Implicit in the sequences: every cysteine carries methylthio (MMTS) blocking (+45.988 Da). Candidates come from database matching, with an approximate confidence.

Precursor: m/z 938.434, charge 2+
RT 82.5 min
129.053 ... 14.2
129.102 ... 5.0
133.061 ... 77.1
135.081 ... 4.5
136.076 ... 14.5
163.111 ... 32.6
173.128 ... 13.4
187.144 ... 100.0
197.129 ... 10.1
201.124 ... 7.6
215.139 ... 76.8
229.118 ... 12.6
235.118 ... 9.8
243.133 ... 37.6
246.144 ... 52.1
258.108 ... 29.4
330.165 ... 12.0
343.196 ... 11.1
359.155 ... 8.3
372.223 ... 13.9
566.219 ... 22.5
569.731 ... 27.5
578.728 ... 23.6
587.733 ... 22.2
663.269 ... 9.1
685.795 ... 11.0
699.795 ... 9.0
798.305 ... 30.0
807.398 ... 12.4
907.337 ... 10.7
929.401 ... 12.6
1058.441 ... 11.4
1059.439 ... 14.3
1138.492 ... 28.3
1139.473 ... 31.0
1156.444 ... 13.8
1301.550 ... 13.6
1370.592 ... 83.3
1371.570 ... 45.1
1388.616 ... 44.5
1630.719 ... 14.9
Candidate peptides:
1. TIQETPHSEDYSIEIN - 0.99
Mods: none
Chemical formula: C80H122N20O32
Theoretical neutral mass: 1874.8534 Da
Intensity explained: 68%
Bonds covered: 7 of 15
Protein: Hemogen (HEMGN, Q9BXL5)
Protein positions: 342-357
Protein's organism: Homo sapiens
Measured neutral mass: 1874.853 Da
Residues whose order the peaks leave open: T1-I2, E4-H7, S8-D10, S12-E14
Peak annotations:
187.144,a2
1370.592,b12-H2O
133.061,y1
215.139,b2
246.144,y2
1371.570,b12-NH3
243.133,internal-IE
258.108,internal-QE
1138.492,b10
566.219,internal-PHSED
1630.719,b14
136.076,Y immonium
1301.550,b11
173.128,internal-SI-CO
229.118,y2-NH3
807.398,b7
330.165,internal-SIE
343.196,b3
685.795,b12-H2O++
197.129,b2-H2O
235.118,internal-PH
359.155,internal-QET
201.124,internal-SI

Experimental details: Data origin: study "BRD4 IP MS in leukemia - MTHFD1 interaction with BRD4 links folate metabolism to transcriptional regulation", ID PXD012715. Sampled organism(s): Homo sapiens. Protein digestion was performed with trypsin. Fragmentation was carried out by HCD, with Q Exactive as the instrument.